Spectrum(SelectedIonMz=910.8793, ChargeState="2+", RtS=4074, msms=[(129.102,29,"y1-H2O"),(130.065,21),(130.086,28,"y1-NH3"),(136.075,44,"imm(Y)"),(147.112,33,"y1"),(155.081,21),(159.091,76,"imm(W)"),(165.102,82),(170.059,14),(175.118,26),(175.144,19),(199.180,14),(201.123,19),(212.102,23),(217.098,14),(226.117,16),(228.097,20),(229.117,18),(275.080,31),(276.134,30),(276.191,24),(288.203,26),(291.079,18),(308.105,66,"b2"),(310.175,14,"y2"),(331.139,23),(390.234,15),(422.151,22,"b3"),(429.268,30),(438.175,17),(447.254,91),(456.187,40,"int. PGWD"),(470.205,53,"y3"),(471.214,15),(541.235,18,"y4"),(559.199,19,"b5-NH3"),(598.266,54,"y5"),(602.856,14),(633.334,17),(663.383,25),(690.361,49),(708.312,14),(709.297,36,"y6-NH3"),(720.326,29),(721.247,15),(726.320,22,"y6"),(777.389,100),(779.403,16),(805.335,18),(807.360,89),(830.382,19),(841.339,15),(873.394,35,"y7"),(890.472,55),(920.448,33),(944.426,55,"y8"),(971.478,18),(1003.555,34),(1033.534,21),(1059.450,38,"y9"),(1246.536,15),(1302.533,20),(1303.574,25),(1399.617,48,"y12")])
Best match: FC[Carbamidomethyl]NPGWDAFQGAC[Carbamidomethyl]YK
Probability correct: 0.99
Modified residues: carbamidomethylation on C2 and carbamidomethylation on C13
Chemical formula: C82H109N21O23S2
Calculated mass: 1819.7447 Da
Precursor mass error: -0.3 ppm
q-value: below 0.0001
Residues whose order the peaks leave open: F1-C2, P4-W6

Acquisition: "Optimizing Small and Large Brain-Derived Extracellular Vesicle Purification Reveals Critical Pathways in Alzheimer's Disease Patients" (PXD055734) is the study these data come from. Sample from Homo sapiens. Sample details: material: brain-derived extracellular vesicles (prefrontal cortex, post-mortem); clinical group: Alzheimer's disease; extract: enriched-large extracellular vesicles; brain dissociation enzyme: collagenase. The proteins were cleaved with trypsin. Fragmentation: HCD; instrument: Q Exactive.